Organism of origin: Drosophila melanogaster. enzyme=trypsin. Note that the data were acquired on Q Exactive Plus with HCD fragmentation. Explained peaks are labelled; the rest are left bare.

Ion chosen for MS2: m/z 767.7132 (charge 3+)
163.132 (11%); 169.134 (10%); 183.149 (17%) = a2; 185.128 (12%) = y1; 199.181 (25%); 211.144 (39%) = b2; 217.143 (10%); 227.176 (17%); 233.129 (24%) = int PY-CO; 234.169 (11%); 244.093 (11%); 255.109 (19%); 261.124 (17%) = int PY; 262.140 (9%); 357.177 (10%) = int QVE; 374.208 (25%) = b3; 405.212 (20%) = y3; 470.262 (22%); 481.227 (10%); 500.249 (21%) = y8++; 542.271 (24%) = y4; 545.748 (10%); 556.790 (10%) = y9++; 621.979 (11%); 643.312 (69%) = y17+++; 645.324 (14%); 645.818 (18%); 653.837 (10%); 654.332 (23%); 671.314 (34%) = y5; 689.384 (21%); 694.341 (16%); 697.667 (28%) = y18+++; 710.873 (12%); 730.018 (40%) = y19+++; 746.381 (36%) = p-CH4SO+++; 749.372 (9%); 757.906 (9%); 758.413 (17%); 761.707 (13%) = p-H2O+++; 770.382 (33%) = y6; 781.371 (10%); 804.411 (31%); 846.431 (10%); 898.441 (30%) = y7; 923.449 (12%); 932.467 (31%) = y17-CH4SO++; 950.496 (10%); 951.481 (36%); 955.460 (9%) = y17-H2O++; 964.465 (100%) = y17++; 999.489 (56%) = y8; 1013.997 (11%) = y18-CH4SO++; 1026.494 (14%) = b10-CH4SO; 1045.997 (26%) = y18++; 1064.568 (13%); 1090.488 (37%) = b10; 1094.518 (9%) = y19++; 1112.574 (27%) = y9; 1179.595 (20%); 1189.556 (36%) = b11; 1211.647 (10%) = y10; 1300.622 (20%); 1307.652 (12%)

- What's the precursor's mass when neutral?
  It is 2300.118 Da, since (m/z − 1.00728) × 3 gives that value.

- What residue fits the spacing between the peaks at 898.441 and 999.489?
  Here the gap is 101.048, a match for threonine (T) with its residue mass of 101.048.

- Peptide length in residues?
  It contains 20 residues.

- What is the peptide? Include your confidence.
  IPYPGM(ox)TNAEVLTQVEHGYR(+10) (prob. 95%)